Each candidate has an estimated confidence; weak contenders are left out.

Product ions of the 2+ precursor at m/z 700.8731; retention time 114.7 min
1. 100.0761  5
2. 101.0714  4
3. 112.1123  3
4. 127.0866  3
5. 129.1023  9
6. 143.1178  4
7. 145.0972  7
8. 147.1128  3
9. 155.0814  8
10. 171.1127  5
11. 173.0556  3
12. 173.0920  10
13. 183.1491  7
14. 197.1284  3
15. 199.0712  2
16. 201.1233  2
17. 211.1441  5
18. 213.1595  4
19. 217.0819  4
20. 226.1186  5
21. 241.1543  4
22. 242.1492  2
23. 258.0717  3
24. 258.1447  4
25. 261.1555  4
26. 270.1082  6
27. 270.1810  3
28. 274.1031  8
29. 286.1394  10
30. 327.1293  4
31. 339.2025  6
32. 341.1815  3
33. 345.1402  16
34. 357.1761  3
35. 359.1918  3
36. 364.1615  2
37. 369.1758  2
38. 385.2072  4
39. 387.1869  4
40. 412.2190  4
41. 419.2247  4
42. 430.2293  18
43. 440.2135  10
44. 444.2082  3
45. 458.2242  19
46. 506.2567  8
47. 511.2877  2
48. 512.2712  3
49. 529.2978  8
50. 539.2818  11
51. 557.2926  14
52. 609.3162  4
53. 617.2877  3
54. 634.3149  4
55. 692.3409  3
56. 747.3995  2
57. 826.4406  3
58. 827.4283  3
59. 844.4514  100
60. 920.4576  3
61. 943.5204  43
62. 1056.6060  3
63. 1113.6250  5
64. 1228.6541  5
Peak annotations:
147.1128,y1
261.1555,y2
419.2247,y4
506.2567,y5
634.3149,y6
747.3995,y7
844.4514,y8
943.5204,y9
1056.6060,y10
1113.6250,y11
1228.6541,y12
173.0920,b2
345.1402,b4
458.2242,b5
557.2926,b6
129.1023,y1-H2O
617.2877,y6-NH3
826.4406,y8-H2O
827.4283,y8-NH3
155.0814,b2-H2O
270.1082,b3-H2O
327.1293,b4-H2O
440.2135,b5-H2O
539.2818,b6-H2O
145.0972,a2
430.2293,a5
529.2978,a6
143.1178,internal-GI-CO
171.1127,internal-GI
173.0556,internal-DG
183.1491,internal-PL-CO
197.1284,internal-VP
199.0712,internal-TD-H2O
211.1441,internal-PL
213.1595,internal-IV
217.0819,internal-TD
242.1492,internal-LQ
270.1810,internal-GIV
274.1031,internal-TDG
286.1394,internal-DGI
339.2025,internal-PLQ
385.2072,internal-DGIV
387.1869,internal-TDGI
101.0714,immonium Q
Suggested sequence: ATDGIVPLQSGTNK
Assignment confidence: firm
Calculated monoisotopic mass: 1399.7307 Da; Mass error: +0.7 ppm; Intensity explained: 86%; Protein's organism: Brugia malayi; Precursor neutral mass: 1399.732 Da

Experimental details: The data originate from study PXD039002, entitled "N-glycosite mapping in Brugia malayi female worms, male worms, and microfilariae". The material is from Brugia malayi. Recorded for this sample: material: whole worms; time: adult male; treatment: PNGase F deglycosylation in 18O water; extract: total tryptic peptides (no enrichment). Digestion: trypsin. Measured on Q Exactive.